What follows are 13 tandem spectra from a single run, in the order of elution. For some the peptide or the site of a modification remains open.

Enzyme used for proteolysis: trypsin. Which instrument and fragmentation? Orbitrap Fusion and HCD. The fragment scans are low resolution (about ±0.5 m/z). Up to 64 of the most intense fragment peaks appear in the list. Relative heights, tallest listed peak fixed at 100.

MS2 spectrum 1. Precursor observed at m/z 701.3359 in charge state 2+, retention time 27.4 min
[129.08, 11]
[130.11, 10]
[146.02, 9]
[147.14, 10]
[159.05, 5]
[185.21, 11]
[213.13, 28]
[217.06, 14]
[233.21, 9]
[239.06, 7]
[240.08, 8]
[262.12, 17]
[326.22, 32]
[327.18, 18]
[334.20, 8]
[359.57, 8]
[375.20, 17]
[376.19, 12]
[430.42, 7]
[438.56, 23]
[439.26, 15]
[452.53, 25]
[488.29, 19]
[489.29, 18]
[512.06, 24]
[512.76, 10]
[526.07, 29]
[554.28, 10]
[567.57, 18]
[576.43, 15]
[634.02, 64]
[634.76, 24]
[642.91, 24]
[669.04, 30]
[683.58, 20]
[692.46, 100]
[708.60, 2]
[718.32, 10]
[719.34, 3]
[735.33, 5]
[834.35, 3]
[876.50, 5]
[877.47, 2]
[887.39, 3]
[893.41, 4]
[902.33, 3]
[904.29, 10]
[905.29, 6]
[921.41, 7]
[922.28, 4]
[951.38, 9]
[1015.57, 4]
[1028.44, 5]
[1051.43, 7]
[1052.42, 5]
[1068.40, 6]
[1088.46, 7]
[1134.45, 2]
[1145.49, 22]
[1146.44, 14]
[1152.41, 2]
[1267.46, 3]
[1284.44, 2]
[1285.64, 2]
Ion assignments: 159.05 [imm W] | 233.21 [y2] | 239.06 [b2-H2O] | 240.08 [b2-NH3] | 334.20 [y3] | 634.02 [b10-H2O²⁺] | 642.91 [b10²⁺] | 692.46 [precursor-H2O²⁺] | 718.32 [b6-NH3] | 719.34 [b6-NH3 13C] | 735.33 [b6] | 893.41 [a7] | 904.29 [b7-NH3] | 905.29 [b7-NH3 13C] | 921.41 [b7] | 922.28 [b7 13C] | 951.38 [y7] | 1051.43 [b8-NH3] | 1052.42 [b8-NH3 13C] | 1068.40 [b8] | 1088.46 [y8] | 1145.49 [y9] | 1146.44 [y9 13C] | 1152.41 [b9-NH3] | 1267.46 [b10-NH3] | 1284.44 [b10]
Rank 1: QQGHRQWFTDV, almost certain
Chemical formula: C62H88N20O18
Bonds covered: 8 of 10
Termini: one end was not made by the enzyme
Stretches of unproven order: R5-Q6

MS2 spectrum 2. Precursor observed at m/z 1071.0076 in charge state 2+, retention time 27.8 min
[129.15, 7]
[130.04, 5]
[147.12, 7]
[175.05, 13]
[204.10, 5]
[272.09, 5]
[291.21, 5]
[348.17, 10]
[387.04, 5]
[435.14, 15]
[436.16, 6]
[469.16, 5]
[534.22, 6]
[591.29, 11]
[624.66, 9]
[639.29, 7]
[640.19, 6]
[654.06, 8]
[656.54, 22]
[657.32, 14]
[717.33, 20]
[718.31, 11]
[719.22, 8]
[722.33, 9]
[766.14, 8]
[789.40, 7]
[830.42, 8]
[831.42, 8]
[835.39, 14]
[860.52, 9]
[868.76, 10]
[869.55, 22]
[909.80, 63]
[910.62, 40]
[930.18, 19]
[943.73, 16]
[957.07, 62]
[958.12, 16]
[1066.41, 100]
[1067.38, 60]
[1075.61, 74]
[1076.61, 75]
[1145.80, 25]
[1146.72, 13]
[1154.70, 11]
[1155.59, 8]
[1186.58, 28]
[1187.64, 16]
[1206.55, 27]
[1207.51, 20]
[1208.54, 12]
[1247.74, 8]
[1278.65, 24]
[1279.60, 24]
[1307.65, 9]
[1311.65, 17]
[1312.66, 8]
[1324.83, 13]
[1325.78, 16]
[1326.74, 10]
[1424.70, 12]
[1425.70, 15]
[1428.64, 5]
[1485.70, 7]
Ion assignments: 129.15 [y1-H2O] | 147.12 [y1] | 204.10 [y2] | 272.09 [b3-H2O] | 291.21 [y3] | 348.17 [y4] | 387.04 [b4-H2O] | 435.14 [y5] | 436.16 [y5 13C] | 534.22 [y6] | 591.29 [y7] | 639.29 [b6-H2O] | 722.33 [y8] | 766.14 [a7] | 835.39 [y9] | 868.76 [y16²⁺]
Rank 1: STTN(+0.98)HDHHIYVLMGVSGSGK, less likely

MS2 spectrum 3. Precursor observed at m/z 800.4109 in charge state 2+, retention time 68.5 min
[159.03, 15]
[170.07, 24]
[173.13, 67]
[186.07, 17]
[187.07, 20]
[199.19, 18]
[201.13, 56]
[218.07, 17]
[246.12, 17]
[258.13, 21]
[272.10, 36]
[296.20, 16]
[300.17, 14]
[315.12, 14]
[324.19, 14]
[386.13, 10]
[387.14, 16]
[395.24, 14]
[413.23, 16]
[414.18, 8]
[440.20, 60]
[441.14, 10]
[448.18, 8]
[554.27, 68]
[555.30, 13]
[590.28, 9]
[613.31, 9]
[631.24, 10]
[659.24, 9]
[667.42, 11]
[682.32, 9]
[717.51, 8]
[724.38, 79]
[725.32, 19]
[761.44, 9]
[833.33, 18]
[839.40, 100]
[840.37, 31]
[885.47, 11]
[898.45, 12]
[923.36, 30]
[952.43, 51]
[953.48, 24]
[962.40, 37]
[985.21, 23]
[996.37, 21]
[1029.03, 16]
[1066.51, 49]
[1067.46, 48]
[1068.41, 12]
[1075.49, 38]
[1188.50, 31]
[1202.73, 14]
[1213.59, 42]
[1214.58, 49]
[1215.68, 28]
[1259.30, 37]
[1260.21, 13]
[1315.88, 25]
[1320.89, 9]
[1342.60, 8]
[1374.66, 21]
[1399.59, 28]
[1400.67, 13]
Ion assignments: 173.13 [a2] | 201.13 [b2] | 258.13 [b3] | 272.10 [y2] | 387.14 [b4] | 440.20 [y4] | 441.14 [y4 13C] | 554.27 [y5] | 555.30 [y5 13C] | 631.24 [b6-NH3] | 667.42 [y6] | 724.38 [y7] | 725.32 [y7 13C] | 761.44 [b7] | 839.40 [y8] | 840.37 [y8 13C] | 952.43 [y9] | 953.48 [y9 13C] | 1066.51 [y10] | 1213.59 [y11] | 1342.60 [y12] | 1399.59 [y13] | 1400.67 [y13 13C]
Rank 1: SLGQ(+0.98)FNLDGINPAPR, about even / SLGQFN(+0.98)LDGINPAPR, less likely
Localization is not certain.

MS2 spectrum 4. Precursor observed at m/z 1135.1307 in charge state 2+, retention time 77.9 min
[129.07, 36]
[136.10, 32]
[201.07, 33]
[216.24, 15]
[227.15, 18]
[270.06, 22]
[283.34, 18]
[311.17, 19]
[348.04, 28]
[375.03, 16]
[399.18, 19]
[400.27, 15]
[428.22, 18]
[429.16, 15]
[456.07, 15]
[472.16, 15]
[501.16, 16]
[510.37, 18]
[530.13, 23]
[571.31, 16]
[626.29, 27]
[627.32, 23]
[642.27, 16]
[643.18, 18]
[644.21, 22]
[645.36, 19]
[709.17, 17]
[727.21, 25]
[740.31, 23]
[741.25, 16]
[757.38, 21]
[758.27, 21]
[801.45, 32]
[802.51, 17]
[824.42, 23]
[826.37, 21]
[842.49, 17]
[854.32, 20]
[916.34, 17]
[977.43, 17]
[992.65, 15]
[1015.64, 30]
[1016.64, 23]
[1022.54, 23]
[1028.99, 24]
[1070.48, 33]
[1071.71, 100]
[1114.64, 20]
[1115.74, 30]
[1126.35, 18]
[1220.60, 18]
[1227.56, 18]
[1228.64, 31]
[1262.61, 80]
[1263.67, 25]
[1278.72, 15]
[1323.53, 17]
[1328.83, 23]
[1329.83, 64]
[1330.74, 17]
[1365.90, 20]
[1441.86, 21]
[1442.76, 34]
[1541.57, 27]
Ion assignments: 129.07 [y1-H2O] | 136.10 [imm Y] | 201.07 [b2] | 348.04 [b3] | 709.17 [b6-H2O] | 727.21 [b6] | 801.45 [y7] | 802.51 [y7 13C] | 826.37 [b7] | 916.34 [y8] | 1015.64 [y9] | 1016.64 [y9 13C] | 1022.54 [b9-H2O] | 1114.64 [y10] | 1227.56 [y11] | 1328.83 [y12] | 1441.86 [y13]
Rank 1: AEFYSEVLTIVVDGKEIKVK selected as M+2, almost certain
Chemical formula: C105H171N23O32
Bonds covered: 10 of 19
Stretches of unproven order: A1-E2, Y4-E6, G14-K20

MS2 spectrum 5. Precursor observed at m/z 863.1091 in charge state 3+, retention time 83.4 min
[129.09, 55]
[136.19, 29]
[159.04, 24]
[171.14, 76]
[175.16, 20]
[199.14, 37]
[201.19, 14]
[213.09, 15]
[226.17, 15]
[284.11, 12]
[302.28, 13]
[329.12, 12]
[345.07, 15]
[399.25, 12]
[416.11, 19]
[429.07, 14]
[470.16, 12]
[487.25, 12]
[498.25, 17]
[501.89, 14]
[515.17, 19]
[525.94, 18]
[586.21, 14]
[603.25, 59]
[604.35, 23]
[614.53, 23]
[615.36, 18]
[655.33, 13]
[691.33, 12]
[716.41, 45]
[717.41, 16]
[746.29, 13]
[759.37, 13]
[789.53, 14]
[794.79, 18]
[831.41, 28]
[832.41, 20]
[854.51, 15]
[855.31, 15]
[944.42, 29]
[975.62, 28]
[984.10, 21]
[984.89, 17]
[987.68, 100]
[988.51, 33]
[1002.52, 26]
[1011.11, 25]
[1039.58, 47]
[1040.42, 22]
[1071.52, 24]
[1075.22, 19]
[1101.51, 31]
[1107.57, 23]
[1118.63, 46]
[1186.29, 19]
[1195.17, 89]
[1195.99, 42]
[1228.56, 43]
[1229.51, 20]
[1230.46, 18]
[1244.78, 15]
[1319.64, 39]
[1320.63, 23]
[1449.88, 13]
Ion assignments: 136.19 [imm Y] | 171.14 [a2] | 175.16 [y1] | 199.14 [b2] | 302.28 [y5²⁺] | 429.07 [b4] | 515.17 [a5] | 586.21 [y5-NH3 or a6] | 603.25 [y5] | 604.35 [y5 13C] | 716.41 [y6] | 717.41 [y6 13C] | 831.41 [y7] | 944.42 [y8] | 984.10 [b18-H2O²⁺] | 987.68 [y17²⁺] | 1107.57 [y9] | 1195.17 [y21²⁺] | 1244.78 [y22²⁺] | 1319.64 [y11] | 1320.63 [y11 13C]
Rank 1: VVN(+0.98)DNAPQTAKEPDYLDIPAFLR, more likely than not / VVNDN(+0.98)APQTAKEPDYLDIPAFLR, less likely
Localization is not certain.

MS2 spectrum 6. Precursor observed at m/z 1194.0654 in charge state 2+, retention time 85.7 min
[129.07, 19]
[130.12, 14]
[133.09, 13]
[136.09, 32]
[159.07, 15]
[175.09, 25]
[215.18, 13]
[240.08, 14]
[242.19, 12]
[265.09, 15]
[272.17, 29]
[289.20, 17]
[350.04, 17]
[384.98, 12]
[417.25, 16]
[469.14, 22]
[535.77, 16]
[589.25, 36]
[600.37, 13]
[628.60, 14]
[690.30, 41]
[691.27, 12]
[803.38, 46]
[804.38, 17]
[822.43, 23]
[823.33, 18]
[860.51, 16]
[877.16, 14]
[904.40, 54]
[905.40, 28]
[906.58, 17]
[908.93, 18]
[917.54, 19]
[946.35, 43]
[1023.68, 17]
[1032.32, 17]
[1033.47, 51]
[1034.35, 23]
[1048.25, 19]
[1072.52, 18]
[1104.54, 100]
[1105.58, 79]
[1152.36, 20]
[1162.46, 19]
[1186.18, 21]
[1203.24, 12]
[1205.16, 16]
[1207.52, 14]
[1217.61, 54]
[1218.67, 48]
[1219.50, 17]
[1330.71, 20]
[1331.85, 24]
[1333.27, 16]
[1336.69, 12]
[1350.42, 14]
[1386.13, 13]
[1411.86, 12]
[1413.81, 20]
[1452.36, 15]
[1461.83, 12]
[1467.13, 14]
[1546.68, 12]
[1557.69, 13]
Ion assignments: 175.09 [y1] | 265.09 [a2] | 272.17 [y2-NH3] | 289.20 [y2] | 350.04 [b3] | 469.14 [a4] | 589.25 [y5] | 690.30 [y6] | 691.27 [y6 13C] | 803.38 [y7] | 804.38 [y7 13C] | 904.40 [y8] | 905.40 [y8 13C] | 917.54 [y17²⁺] | 946.35 [y18²⁺] | 1033.47 [y9] | 1034.35 [y9 13C] | 1048.25 [y20²⁺] | 1104.54 [y10] | 1105.58 [y10 13C] | 1152.36 [b11-H2O] | 1217.61 [y11] | 1218.67 [y11 13C] | 1330.71 [y12]
Rank 1: YEGFGPN(+0.98)GSM(+15.99)IIAETLTSNVNR, more likely than not

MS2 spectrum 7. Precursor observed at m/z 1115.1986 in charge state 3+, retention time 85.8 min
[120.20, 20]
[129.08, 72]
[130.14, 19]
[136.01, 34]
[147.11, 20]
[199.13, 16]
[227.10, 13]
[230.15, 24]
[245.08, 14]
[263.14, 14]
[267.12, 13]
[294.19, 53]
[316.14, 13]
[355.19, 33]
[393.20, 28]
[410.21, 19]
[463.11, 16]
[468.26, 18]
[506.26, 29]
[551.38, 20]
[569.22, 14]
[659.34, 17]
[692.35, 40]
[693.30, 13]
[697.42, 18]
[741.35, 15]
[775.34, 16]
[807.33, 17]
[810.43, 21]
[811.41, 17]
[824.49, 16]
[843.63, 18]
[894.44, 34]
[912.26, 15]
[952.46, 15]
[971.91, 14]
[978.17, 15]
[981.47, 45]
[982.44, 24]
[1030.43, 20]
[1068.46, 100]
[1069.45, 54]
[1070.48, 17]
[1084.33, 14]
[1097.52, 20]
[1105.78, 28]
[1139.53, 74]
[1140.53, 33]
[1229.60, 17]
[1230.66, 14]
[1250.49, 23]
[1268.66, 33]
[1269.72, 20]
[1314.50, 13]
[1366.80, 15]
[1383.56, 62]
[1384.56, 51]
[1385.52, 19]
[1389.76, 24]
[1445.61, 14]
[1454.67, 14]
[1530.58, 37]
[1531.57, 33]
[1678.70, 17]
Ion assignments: 129.08 [y1-H2O] | 136.01 [imm Y] | 147.11 [y1] | 294.19 [y2] | 393.20 [y3] | 506.26 [y4] | 551.38 [b5-H2O] | 569.22 [b5] | 659.34 [b12²⁺] | 692.35 [y6] | 693.30 [y6 13C] | 697.42 [b6] | 807.33 [y7] | 810.43 [b7] | 824.49 [b15-H2O²⁺] | 894.44 [y8] | 971.91 [b17-NH3²⁺ or b17-H2O²⁺] | 981.47 [y9] | 982.44 [y9 13C] | 1068.46 [y10] | 1069.45 [y10 13C] | 1097.52 [b10-H2O] | 1139.53 [y11] | 1140.53 [y11 13C] | 1229.60 [b11] | 1230.66 [b11 13C] | 1250.49 [y12-H2O] | 1268.66 [b23²⁺ or y12] | 1383.56 [y13] | 1384.56 [y13 13C] | 1445.61 [b13] | 1530.58 [y14] | 1531.57 [y14 13C]
Rank 1: LTKPEQLTGFNSEGYFFDEASSSN(+0.98)GELVFK selected as M+1, highly likely
Chemical formula: C151H220N34O52
Bonds covered: 18 of 29
Stretches of unproven order: L1-E5, T8-N11, G14-F16, D18-E19, G25-E26

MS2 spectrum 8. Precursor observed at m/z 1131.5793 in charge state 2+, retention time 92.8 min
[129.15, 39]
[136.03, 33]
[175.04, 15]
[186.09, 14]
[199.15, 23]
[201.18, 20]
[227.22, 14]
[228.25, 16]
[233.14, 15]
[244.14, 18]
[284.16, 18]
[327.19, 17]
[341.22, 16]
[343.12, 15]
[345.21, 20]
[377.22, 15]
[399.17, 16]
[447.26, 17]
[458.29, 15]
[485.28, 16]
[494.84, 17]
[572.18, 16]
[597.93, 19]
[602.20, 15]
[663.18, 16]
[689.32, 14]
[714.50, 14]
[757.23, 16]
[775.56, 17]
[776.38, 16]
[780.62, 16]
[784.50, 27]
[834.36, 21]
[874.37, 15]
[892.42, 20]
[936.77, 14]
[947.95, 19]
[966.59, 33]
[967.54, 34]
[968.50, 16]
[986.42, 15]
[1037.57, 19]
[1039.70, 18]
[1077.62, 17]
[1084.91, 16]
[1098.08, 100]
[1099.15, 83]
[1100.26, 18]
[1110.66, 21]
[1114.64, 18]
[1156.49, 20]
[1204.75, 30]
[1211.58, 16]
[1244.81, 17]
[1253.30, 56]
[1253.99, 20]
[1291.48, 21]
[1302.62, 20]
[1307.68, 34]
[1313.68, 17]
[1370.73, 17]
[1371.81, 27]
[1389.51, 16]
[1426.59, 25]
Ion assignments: 175.04 [y1] | 233.14 [b2] | 327.19 [y3-H2O] | 345.21 [y3] | 458.29 [y4] | 874.37 [b8-H2O] | 892.42 [b8] | 966.59 [y10] | 1037.57 [y11] | 1370.73 [y14]
Rank 1: MTDSN(+0.98)TQLSVM(+15.99)APVGAALLGLR, about even / MTDSNTQ(+0.98)LSVM(+15.99)APVGAALLGLR, less likely
Localization is not certain.

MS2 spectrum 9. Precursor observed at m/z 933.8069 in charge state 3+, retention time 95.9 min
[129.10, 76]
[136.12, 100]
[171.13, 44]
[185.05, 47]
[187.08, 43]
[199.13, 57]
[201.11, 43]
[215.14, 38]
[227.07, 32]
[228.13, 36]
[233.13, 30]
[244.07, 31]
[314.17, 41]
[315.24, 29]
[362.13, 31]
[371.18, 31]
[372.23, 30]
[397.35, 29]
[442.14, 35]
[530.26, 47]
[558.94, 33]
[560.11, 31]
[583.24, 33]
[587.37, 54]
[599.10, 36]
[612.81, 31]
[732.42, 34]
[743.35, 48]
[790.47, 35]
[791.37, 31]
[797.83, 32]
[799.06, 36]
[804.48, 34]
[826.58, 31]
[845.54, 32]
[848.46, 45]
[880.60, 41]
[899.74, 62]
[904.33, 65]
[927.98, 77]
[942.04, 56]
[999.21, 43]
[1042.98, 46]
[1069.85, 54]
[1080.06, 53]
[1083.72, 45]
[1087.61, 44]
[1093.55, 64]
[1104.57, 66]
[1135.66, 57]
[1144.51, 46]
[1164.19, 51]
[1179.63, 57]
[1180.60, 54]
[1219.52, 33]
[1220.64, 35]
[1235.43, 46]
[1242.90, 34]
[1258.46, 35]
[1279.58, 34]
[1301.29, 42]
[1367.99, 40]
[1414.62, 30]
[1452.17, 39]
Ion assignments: 129.10 [y1-H2O] | 136.12 [imm Y] | 171.13 [a2] | 199.13 [b2] | 314.17 [b3] | 362.13 [y4] | 442.14 [b4] | 530.26 [y6] | 587.37 [y7] | 743.35 [y9] | 848.46 [b15²⁺] | 927.98 [precursor-H2O³⁺] | 942.04 [y19²⁺] | 1080.06 [y21²⁺] | 1104.57 [y12] | 1135.66 [b21²⁺] | 1144.51 [y22²⁺] | 1179.63 [y23²⁺] | 1219.52 [y13 or b23²⁺] | 1301.29 [y25²⁺]
Rank 1: TPN(+0.98)QAQYIANILDHDITFGVGPAGTGK, highly likely / TPNQ(+0.98)AQYIANILDHDITFGVGPAGTGK, less likely
Localization is not certain.
Chemical formula: C124H191N33O41
Bonds covered: 11 of 26
Stretches of unproven order: T1-P2, Y7-I8, A9-D15, I16-F18, G19-V20, P22-A23, G24-K27

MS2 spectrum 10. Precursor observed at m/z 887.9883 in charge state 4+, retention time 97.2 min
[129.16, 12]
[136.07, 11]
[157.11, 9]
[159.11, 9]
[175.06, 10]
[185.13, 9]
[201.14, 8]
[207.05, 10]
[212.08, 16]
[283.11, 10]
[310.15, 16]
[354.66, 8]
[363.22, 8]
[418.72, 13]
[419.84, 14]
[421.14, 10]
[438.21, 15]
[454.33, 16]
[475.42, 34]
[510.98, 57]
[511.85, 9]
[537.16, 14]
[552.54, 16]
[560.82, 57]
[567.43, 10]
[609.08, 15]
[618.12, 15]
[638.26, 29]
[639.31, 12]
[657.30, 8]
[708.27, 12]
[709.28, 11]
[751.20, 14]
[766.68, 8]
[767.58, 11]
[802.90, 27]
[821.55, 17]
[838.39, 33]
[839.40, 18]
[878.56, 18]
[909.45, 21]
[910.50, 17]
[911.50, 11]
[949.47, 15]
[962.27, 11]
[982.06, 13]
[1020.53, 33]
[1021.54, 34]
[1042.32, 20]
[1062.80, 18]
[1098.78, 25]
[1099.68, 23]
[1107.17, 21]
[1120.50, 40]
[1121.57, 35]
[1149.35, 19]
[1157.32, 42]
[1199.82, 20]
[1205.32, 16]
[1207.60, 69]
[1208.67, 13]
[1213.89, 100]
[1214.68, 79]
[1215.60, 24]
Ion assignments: 136.07 [imm Y] | 310.15 [y2] | 354.66 [b6²⁺] | 419.84 [y7²⁺] | 421.14 [y3-NH3] | 438.21 [y3] | 475.42 [b8²⁺] | 510.98 [b9²⁺] | 537.16 [y4] | 560.82 [y10²⁺] | 567.43 [b10²⁺] | 638.26 [y5] | 639.31 [y5 13C] | 708.27 [b6] | 766.68 [b20³⁺] | 821.55 [b7] | 838.39 [y7] | 839.40 [y7 13C] | 909.45 [y8] | 949.47 [b8] | 1020.53 [b9] | 1042.32 [b18²⁺] | 1062.80 [y18²⁺] | 1098.78 [b19²⁺] | 1120.50 [y10] | 1121.57 [y10 13C] | 1149.35 [b20²⁺] | 1207.60 [y21²⁺] | 1213.89 [b21²⁺]
Rank 1: LPIRVELQALTTSDFERILTEPNASITVQYK selected as M+3, highly likely
Chemical formula: C159H261N41O50
Bonds covered: 16 of 30
Stretches of unproven order: L1-E6, T11-S13, D14-I18, P22-N23, S25-I26, Y30-K31

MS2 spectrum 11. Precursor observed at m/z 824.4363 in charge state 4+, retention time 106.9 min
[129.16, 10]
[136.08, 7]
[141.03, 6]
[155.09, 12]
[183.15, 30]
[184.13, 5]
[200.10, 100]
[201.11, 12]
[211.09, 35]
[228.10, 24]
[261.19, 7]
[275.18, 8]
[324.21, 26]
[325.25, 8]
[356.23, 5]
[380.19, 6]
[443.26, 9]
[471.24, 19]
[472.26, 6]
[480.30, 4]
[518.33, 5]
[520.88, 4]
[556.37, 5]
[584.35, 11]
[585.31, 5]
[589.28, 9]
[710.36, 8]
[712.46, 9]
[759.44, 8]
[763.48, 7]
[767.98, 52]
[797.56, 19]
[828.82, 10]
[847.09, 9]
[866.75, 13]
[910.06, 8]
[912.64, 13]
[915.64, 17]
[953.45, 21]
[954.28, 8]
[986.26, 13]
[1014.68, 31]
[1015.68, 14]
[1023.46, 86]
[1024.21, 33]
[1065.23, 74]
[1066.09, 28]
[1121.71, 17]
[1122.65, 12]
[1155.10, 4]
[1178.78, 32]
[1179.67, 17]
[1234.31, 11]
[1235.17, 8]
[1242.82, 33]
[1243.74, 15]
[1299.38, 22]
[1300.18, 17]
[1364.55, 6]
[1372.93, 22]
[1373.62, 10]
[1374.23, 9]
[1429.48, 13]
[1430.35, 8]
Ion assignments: 129.16 [y1-H2O] | 136.08 [imm Y] | 200.10 [a2 or y2-H2O] | 211.09 [b2-NH3] | 228.10 [b2] | 275.18 [y3] | 380.19 [y8²⁺] | 480.30 [y10²⁺] | 518.33 [y5] | 589.28 [y6] | 710.36 [y20³⁺] | 759.44 [y8] | 797.56 [y15²⁺] | 828.82 [y23³⁺] | 847.09 [y16²⁺] | 866.75 [y24³⁺] | 912.64 [y17²⁺] | 915.64 [y25³⁺] | 953.45 [y26³⁺] | 986.26 [y18²⁺] | 1014.68 [y19²⁺] | 1023.46 [y28³⁺] | 1065.23 [y20²⁺] | 1121.71 [y21²⁺] | 1178.78 [y22²⁺] | 1242.82 [y23²⁺] | 1299.38 [y24²⁺] | 1372.93 [y25²⁺] | 1429.48 [y26²⁺]
Rank 1: NIPLLFLQNITGFMVGRD(+14.02)YEAEGIAKDGAK, less likely / NIPLLFLQNITGFMVGRDYE(+14.02)AEGIAKDGAK, less likely / NIPLLFLQNITGFMVGR(+14.02)DYEAEGIAKDGAK, less likely / NIPLLFLQNITGFMVGRDYEAE(+14.02)GIAKDGAK, less likely
Localization is not certain.

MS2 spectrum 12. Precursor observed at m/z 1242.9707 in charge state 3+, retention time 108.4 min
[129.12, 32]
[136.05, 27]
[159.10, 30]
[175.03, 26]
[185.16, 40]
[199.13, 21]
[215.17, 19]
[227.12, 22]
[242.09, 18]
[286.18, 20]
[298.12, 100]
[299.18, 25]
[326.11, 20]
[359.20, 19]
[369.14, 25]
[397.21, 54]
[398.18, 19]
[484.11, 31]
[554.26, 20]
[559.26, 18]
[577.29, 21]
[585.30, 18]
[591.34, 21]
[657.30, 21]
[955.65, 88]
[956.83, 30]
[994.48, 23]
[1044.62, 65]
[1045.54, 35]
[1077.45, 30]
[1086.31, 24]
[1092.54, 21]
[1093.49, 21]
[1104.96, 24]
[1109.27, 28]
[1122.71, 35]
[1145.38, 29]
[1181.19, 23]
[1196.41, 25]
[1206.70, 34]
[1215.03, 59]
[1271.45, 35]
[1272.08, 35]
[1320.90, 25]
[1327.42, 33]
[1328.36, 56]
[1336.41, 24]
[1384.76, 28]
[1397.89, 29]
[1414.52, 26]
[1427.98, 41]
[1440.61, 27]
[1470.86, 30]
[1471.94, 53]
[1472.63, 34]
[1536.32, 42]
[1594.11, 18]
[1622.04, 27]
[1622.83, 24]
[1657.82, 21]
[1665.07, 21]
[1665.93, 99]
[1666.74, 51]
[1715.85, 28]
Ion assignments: 129.12 [y1-H2O] | 136.05 [imm Y] | 185.16 [b2] | 199.13 [b4²⁺] | 298.12 [b3] | 369.14 [a4] | 397.21 [b4] | 398.18 [b4 13C] | 484.11 [b5] | 1086.31 [y20²⁺] | 1196.41 [y11-NH3] | 1215.03 [y23²⁺] | 1271.45 [y24²⁺] | 1328.36 [y25²⁺] | 1384.76 [y26²⁺] | 1427.98 [y27²⁺] | 1471.94 [y28²⁺] | 1536.32 [y29²⁺] | 1594.11 [y30²⁺] | 1622.04 [y31²⁺] | 1657.82 [y15] | 1665.93 [y32²⁺] | 1715.85 [y33²⁺ or a18]
Rank 1: SPLVSGDESSLLLN(+0.98)AASTVARPVFTEYQASAFGNVK, less likely / SPLVSGDESSLLLNAASTVARPVFTEYQASAFGN(+0.98)VK, less likely
Localization is not certain.

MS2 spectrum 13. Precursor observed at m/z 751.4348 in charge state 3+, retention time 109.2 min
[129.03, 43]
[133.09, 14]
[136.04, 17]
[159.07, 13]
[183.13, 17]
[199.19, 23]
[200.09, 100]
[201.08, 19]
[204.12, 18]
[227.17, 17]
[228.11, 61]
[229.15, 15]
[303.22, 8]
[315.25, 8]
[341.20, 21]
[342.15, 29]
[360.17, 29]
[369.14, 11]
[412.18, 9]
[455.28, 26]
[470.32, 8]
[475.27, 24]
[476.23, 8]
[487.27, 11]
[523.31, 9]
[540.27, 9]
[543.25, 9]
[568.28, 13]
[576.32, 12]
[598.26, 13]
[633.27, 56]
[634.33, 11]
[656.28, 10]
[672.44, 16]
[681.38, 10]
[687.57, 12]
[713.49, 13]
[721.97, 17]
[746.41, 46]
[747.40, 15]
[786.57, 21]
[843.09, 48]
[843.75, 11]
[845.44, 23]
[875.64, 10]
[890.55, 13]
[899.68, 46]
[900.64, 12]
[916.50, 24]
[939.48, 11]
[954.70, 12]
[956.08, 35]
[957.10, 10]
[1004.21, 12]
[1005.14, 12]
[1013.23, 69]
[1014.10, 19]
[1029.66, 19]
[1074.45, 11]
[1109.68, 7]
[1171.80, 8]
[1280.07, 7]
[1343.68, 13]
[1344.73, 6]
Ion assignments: 129.03 [y1-H2O] | 200.09 [a2] | 204.12 [y2] | 228.11 [b2] | 303.22 [y3] | 342.15 [b3] | 360.17 [y4] | 455.28 [b4] | 475.27 [y5] | 476.23 [y5 13C] | 568.28 [b5] | 576.32 [y6] | 633.27 [y7] | 634.33 [y7 13C] | 672.44 [y14²⁺] | 681.38 [b6] | 721.97 [y15²⁺] | 746.41 [y8] | 747.40 [y8 13C] | 786.57 [y16²⁺] | 843.09 [y17²⁺] | 845.44 [y9] | 890.55 [y18-H2O²⁺] | 899.68 [y18²⁺] | 916.50 [y10] | 956.08 [y19²⁺] | 1004.21 [y20-H2O²⁺] | 1013.23 [y20²⁺] | 1029.66 [y11] | 1343.68 [y14] | 1344.73 [y14 13C]
Rank 1: NLNLLLEVGEKLAVLGTN(+0.98)GVGK, almost certain
Chemical formula: C100H174N26O32
Bonds covered: 17 of 21
Stretches of unproven order: N1-L2, G9-K11, G21-K22